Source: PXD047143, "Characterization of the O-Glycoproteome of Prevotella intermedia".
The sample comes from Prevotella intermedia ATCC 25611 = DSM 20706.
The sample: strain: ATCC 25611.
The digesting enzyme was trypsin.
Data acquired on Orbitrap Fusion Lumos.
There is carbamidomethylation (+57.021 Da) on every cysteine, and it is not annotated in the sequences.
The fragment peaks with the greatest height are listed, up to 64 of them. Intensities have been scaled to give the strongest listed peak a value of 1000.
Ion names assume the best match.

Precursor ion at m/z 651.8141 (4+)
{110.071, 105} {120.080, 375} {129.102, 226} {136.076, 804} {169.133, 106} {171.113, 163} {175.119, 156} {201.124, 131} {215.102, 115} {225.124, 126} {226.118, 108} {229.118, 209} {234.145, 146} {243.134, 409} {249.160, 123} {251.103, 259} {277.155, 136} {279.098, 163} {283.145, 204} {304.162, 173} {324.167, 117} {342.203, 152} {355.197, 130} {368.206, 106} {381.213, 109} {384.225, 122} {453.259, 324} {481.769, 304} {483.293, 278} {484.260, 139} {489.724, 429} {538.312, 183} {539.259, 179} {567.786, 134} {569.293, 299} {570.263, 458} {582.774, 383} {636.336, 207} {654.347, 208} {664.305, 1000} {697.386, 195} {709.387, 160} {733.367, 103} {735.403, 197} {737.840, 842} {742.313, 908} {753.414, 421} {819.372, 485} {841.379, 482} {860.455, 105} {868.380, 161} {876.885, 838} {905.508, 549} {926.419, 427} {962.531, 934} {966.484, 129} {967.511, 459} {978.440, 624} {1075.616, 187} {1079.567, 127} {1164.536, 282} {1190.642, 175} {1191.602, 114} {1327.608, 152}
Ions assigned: none
Assignment: unidentified
Measured neutral mass: 2603.227 Da